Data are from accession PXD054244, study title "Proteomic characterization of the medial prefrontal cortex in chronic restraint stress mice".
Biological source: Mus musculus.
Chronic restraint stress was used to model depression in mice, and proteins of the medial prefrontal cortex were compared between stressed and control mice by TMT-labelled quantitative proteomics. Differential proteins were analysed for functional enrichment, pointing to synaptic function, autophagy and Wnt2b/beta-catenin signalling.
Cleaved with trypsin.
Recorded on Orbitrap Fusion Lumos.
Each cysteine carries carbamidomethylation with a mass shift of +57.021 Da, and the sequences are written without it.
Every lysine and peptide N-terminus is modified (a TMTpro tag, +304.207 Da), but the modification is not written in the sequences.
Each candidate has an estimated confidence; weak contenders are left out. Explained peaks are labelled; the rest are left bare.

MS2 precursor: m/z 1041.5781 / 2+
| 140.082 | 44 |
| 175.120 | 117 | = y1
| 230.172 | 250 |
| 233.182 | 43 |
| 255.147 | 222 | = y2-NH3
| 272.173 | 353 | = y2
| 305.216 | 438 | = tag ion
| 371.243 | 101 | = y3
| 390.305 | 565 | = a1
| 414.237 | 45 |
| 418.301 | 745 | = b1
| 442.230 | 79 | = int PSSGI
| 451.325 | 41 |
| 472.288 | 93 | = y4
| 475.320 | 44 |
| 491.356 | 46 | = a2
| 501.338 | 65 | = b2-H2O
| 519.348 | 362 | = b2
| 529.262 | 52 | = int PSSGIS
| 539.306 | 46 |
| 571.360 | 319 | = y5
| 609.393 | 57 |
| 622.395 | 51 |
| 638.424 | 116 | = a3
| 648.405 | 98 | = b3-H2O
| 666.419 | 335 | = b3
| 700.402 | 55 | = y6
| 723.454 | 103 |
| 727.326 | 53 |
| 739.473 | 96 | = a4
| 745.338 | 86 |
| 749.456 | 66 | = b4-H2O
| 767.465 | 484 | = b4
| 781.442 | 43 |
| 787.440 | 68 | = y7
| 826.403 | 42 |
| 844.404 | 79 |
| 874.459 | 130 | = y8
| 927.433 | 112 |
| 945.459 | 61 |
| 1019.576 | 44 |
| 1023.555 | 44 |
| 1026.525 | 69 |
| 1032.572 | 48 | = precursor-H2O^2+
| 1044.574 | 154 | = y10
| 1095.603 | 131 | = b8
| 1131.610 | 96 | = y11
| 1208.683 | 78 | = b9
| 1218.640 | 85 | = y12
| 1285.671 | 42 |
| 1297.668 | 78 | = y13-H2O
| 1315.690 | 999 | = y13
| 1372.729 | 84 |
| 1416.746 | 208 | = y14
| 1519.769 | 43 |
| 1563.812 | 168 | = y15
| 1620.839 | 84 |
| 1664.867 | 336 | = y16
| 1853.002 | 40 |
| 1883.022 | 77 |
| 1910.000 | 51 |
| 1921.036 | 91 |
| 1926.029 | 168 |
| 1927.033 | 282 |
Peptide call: ITFTPSSGISSEVTVPR (0.99)
Modifications: only the fixed ones
Chemical formula: C86[13C]7H153N21[15N]2O30
Monoisotopic mass: 2081.1329 Da
Mass error: +4.2 ppm
Backbone bonds with an ion: 16 of 16
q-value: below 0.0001
Protein's organism: Mus musculus
Measured neutral mass: 2081.142 Da
Order not shown by the fragments: none